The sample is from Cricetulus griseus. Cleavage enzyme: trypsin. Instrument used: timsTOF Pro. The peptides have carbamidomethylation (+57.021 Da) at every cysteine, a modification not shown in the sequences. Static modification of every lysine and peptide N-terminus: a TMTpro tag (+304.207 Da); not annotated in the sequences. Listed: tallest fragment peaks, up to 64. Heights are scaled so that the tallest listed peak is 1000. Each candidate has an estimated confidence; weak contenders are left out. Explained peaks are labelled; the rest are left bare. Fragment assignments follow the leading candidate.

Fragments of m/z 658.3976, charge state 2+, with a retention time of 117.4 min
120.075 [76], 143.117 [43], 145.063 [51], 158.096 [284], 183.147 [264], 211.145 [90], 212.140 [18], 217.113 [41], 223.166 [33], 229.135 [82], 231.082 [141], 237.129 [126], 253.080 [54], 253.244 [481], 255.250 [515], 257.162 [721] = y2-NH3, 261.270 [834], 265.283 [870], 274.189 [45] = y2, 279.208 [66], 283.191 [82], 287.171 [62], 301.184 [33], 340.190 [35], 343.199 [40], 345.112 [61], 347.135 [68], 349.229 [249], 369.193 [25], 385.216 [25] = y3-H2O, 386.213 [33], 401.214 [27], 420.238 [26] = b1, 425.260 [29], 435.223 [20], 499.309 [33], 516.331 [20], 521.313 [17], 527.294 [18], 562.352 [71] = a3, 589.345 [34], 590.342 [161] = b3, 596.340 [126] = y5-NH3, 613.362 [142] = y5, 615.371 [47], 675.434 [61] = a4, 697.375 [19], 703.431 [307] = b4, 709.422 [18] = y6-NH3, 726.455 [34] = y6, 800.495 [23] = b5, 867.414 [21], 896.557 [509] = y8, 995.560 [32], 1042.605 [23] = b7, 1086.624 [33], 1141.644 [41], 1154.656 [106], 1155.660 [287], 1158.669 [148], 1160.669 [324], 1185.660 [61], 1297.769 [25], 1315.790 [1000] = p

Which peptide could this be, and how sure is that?
DGLIPLEVR
Reliability: near certain

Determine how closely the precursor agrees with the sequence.
Theoretical m/z = 658.3989, thus error = -1.9 ppm.

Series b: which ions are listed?
b1, b3, b4, b5 and b7.

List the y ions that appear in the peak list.
y2, y5, y6 and y8.

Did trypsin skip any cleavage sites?
None.